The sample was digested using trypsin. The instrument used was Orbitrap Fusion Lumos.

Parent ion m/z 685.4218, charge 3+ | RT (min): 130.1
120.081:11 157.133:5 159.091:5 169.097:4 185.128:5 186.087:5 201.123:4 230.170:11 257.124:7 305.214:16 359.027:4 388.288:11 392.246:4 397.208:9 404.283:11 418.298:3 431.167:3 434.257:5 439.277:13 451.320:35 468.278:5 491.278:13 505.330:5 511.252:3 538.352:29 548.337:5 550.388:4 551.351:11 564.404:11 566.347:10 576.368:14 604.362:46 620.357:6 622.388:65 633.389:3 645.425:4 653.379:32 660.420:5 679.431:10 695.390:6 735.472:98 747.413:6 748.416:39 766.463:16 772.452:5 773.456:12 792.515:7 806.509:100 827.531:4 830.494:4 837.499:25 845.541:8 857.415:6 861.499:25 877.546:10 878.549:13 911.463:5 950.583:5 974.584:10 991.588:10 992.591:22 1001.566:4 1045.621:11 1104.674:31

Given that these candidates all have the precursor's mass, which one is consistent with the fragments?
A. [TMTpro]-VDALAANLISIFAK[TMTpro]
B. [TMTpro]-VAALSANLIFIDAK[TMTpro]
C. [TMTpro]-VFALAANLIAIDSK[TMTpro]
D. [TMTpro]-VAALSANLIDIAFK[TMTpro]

Option C, [TMTpro]-VFALAANLIAIDSK[TMTpro]. The number of matched b and y ions is 2 for A, 2 for B, 14 for C and 2 for D.

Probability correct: 0.99
Assignments: {"imm. F": 120.081, "int(AL-CO)": 157.133, "int(AL)": 185.128, "int(AN)": 186.087, "int(AAN)": 257.124, "whole tag": 305.214, "b1": 404.283, "y1": 451.320, "y2": 538.352, "b2": 551.351, "b3": 622.388, "y3": 653.379, "b4": 735.472, "y4": 766.463, "b5": 806.509, "y5": 837.499, "b6": 877.546, "y6": 950.583, "b7": 991.588, "b8": 1104.674}